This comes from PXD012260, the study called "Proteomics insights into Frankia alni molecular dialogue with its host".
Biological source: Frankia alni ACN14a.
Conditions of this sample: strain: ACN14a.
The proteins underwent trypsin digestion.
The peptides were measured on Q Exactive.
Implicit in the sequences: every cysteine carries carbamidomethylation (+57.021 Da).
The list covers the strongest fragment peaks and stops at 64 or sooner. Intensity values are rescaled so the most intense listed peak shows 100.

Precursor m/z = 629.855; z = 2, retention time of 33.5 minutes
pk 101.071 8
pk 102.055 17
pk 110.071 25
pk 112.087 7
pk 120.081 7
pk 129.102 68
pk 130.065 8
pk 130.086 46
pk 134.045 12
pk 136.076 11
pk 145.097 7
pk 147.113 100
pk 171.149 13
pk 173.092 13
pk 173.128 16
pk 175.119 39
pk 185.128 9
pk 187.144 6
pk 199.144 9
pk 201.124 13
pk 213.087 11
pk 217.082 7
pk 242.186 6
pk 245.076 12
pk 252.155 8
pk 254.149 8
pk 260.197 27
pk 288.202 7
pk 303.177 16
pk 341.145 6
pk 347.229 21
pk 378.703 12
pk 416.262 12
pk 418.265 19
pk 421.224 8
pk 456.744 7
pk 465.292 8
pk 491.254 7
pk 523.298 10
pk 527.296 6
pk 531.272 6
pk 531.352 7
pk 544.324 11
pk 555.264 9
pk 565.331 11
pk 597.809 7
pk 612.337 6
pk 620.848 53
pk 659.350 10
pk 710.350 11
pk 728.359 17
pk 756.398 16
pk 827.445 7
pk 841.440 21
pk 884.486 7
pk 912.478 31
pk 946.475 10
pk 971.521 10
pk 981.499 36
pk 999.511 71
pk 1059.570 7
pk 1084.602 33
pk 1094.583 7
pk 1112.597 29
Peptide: EAEREILASIK, probability 99%
Mods: none; Formula: C54H95N15O19; Monoisotopic mass: 1257.6929 Da; Backbone bonds with an ion: 7 of 10; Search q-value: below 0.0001; Neutral mass: 1257.695 Da; Order not fixed by the main ion series: A2-E3, R4-I6
Ion assignments: 147.113 (y1) | 999.511 (b9) | 129.102 (y1-H2O) | 620.848 (precursor-H2O++) | 130.086 (y1-NH3) | 981.499 (b9-H2O) | 1084.602 (a10) | 912.478 (b8) | 1112.597 (b10) | 260.197 (y2) | 347.229 (y3) | 841.440 (b7) | 418.265 (y4) | 102.055 (a1) | 728.359 (b6) | 173.128 (int. SI-CO) | 201.124 (int. SI) | 173.092 (a2) | 565.331 (y10++) | 710.350 (b6-H2O) | 971.521 (a9) | 185.128 (int. LA) | 465.292 (y8++) | 421.224 (b7++) | 531.352 (y5) | 491.254 (b9-H2O++) | 1094.583 (b10-H2O) | 456.744 (b8++) | 884.486 (a8) | 112.087 (Imm-R-NH3) | 242.186 (y2-H2O)